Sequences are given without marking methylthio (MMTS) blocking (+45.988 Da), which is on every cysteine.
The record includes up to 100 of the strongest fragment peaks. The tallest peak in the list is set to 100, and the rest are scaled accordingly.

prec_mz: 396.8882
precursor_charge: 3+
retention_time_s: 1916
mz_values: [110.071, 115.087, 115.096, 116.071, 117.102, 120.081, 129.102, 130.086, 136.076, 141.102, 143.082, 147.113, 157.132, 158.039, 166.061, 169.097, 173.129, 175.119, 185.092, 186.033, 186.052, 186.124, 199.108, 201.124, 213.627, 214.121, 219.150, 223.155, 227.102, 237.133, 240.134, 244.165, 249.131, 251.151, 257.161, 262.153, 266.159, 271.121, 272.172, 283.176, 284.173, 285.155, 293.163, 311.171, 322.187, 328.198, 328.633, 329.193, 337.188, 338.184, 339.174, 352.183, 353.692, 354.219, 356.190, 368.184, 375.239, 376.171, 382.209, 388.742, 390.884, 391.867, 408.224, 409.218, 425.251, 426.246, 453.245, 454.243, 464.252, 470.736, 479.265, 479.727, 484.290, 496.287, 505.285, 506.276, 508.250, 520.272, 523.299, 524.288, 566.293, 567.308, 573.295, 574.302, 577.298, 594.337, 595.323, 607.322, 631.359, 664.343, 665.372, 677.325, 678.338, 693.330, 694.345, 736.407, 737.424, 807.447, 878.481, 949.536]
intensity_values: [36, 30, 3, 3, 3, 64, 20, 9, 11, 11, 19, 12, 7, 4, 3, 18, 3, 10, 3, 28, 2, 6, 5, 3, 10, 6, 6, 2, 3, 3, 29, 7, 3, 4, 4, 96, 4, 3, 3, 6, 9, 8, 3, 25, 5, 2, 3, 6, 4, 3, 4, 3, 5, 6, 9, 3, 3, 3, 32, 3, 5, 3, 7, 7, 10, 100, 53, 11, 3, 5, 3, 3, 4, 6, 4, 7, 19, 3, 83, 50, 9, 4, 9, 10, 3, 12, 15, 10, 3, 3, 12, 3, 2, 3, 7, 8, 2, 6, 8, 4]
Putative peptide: AAPAAAAAAPPGPR
Assignment confidence: 99%
Lower-ranked matches: nothing close
Mods: none
Molecular formula: C52H85N17O15
Theoretical neutral mass: 1187.6411 Da
Precursor mass error: +1.4 ppm
Bond coverage: 12 of 13
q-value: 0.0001
Protein match: Dihydrolipoyllysine-residue acetyltransferase component of pyruvate dehydrogenase complex, mitochondrial (Dlat, P08461)
Position in protein: 383-396
Organism: Rattus norvegicus
Residues the ladder does not order: none
Fragment ions: y4+ = 426.246 | y5++ = 262.153 | y5+ = 523.299 | b6+ = 453.245 | b7+ = 524.288 | b5+ = 382.209 | a2+ = 115.087 | b3+ = 240.134 | b4+ = 311.171 | b2+ = 143.082 | internal-AP = 169.097 | b8+ = 595.323 | y6+ = 594.337 | y7+ = 665.372 | internal-AP-CO = 141.102 | a6+ = 425.251 | y1+ = 175.119 | y4++ = 213.627 | y8+ = 736.407 | internal-AAAA = 285.155 | y10+ = 878.481 | b7-H2O+ = 506.276 | y4-NH3+ = 409.218 | y3+ = 329.193 | a4+ = 283.176 | y9+ = 807.447 | a7+ = 496.287 | precursor-H2O+++ = 390.884 | internal-AAPP = 337.188 | y2+ = 272.172 | b4-H2O+ = 293.163

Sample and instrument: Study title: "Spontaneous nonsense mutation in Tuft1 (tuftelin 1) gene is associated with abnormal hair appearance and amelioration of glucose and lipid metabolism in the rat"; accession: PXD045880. Derived from Rattus norvegicus. The sample: strain: BXH6 recombinant inbred; material: liver; genotype: wild type. Digestion protease: trypsin. For these measurements the instrument was Orbitrap Exploris 480 and fragmentation was done by HCD.